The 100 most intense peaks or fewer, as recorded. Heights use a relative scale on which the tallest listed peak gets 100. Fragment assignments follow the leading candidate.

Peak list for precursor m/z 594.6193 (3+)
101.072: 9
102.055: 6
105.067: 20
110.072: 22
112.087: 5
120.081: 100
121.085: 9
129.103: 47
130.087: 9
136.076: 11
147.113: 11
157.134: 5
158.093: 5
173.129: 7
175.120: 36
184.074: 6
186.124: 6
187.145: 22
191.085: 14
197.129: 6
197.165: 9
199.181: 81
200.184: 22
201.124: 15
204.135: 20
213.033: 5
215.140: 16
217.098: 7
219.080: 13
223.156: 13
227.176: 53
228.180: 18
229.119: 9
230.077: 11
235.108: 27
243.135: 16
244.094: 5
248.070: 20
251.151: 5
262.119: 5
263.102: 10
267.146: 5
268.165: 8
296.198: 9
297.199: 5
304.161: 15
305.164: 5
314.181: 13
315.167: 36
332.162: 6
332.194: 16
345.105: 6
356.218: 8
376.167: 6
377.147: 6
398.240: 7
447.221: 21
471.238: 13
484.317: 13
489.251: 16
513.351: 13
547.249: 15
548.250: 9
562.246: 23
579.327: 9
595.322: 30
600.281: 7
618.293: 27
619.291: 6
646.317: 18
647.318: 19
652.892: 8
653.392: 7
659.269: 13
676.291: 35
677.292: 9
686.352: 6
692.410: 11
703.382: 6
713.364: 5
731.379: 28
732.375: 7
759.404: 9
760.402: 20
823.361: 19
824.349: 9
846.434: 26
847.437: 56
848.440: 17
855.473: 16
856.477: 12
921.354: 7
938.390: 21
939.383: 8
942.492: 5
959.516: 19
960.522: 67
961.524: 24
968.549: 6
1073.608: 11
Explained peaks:
immonium Q 101.072
immonium E 102.055
immonium F 120.081
immonium F M+1 121.085
y1-H2O 129.103
y1-NH3 130.087
y1 147.113
y2-H2O 186.124
y2 204.135
b2 248.070
y3-H2O 314.181
y3-NH3 315.167
y3 332.194
internal NDD 345.105
internal LEL 356.218
b3 376.167
internal DFN 377.147
y4 447.221
b4-H2O 471.238
internal KLEL 484.317
b4 489.251
y5 562.246
b5-H2O 600.281
b5 618.293
b5 M+1 619.291
y6-NH3 659.269
y6 676.291
y6 M+1 677.292
a6 703.382
b6-H2O 713.364
b6 731.379
y7 823.361
y8-NH3 921.354
y8 938.390
Call: SC[+57.0215]KLELLDFNDDQGK [99%]
Monoisotopic mass: 1780.8302 Da
Protein match: threonine--tRNA ligase (NCU02380, V5IKE8)
Position in protein: 133-147
Species: Neurospora crassa
Measured neutral mass: 1780.836 Da

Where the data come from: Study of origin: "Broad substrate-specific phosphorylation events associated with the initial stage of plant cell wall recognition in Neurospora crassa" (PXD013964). The analysed material came from Neurospora crassa. The peptides come from proteins digested with trypsin. Mass spectrometer used: Q Exactive.